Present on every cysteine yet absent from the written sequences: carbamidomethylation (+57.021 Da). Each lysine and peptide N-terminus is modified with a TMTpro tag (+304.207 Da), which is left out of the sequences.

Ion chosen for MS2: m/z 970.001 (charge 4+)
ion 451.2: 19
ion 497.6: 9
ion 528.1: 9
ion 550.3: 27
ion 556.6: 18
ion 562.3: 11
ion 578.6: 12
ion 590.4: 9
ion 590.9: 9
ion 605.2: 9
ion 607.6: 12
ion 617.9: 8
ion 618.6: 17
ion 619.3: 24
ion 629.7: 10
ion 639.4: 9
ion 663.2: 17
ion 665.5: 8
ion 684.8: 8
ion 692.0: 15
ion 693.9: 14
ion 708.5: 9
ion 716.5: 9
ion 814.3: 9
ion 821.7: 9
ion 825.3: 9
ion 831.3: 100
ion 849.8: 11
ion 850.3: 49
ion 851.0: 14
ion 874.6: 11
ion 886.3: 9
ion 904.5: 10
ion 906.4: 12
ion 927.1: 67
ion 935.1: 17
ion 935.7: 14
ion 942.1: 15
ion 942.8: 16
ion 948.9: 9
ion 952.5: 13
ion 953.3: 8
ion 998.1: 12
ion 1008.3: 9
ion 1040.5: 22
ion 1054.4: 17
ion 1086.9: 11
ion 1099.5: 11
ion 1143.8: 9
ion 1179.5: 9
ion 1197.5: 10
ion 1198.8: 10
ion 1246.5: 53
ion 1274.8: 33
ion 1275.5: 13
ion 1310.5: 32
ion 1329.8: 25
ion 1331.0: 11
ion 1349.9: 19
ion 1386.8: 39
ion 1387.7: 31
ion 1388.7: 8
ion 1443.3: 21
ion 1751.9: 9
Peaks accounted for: y1 (451.2), y2 (550.3), y4 (708.5), y9 (1179.5), y13²⁺ (927.1), y19²⁺ (1197.5), y20²⁺ (1246.5), y20³⁺ (831.3), y21²⁺ (1274.8), y21³⁺ (850.3), y22²⁺ (1310.5), y26³⁺ (998.1), y29³⁺ (1086.9), b3 (562.3), b4 (619.3), b5 (716.5), b7 (886.3), b9 (1054.4), b12²⁺ (665.5), b13 (1386.8), b19²⁺ (948.9), b24²⁺ (1349.9), y9²⁺ or y3-NH3 (590.4), b13 M+1 (1387.7)
Proposed peptides:
- GEAGPP[+15.9949]GPAGFAGPP[+15.9949]GADGQP[+15.9949]GAKGEP[+15.9949]GDTGVK (confidence 70%)
- anything else (confidence 30%)
Observed mass: 3875.975 Da

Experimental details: Sample species: Mus musculus. The sample: material: dermis. Digestion protease: trypsin. Data were collected with CID fragmentation on Orbitrap Fusion Lumos. Expect fragment mass errors of up to 0.5 m/z.